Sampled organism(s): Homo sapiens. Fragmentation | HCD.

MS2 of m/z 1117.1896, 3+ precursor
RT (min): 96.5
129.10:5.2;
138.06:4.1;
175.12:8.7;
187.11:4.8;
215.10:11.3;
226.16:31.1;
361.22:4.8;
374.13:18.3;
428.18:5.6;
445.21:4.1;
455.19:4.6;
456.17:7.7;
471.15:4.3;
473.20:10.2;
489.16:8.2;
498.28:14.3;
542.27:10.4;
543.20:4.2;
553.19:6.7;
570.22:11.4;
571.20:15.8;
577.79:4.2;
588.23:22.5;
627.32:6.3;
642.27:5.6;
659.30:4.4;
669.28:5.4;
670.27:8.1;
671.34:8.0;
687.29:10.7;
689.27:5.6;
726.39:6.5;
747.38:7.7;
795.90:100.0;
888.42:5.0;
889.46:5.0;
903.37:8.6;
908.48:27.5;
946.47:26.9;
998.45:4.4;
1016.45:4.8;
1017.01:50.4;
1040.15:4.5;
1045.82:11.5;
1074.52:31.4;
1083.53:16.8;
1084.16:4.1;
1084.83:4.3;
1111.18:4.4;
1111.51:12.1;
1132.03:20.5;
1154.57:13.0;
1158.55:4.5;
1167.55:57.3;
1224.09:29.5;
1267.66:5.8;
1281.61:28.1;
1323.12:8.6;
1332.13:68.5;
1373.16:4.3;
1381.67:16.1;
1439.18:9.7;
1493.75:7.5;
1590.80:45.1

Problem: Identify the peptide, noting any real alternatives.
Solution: VDSGNDVTDIADDGC(+57.02)PKPPEIAHGYVEHSVR [confident, 99%]

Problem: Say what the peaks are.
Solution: 175.12 y1 | 187.11 a2 | 215.10 b2 | 226.16 internal PK | 361.22 y3 | 374.13 internal DSGN | 445.21 a5 | 455.19 b5-H2O | 456.17 b5-NH3 | 473.20 b5 | 498.28 y4 | 542.27 y9²⁺ | 570.22 b6-H2O | 571.20 b6-NH3 | 577.79 y10²⁺ | 588.23 b6 | 627.32 y5 | 659.30 a7 | 669.28 b7-H2O | 670.27 b7-NH3 | 687.29 b7 | 726.39 y6 | 747.38 y13²⁺ | 795.90 y14²⁺ | 889.46 y7 | 903.37 b9 | 908.48 y16²⁺ | 946.47 y8 | 998.45 b10-H2O | 1016.45 b10 | 1017.01 y18²⁺ | 1045.82 y29³⁺ | 1074.52 y19²⁺ | 1083.53 y9 | 1084.16 y30³⁺ | 1111.18 p-H2O³⁺ | 1111.51 p-NH3³⁺ | 1132.03 y20²⁺ | 1154.57 y10 | 1158.55 y21-H2O²⁺ | 1167.55 y21²⁺ | 1224.09 y22²⁺ | 1267.66 y11 | 1281.61 y23²⁺ | 1323.12 y24-H2O²⁺ | 1332.13 y24²⁺ | 1373.16 y25-NH3²⁺ | 1381.67 y25²⁺ | 1439.18 y26²⁺ | 1493.75 y13 | 1590.80 y14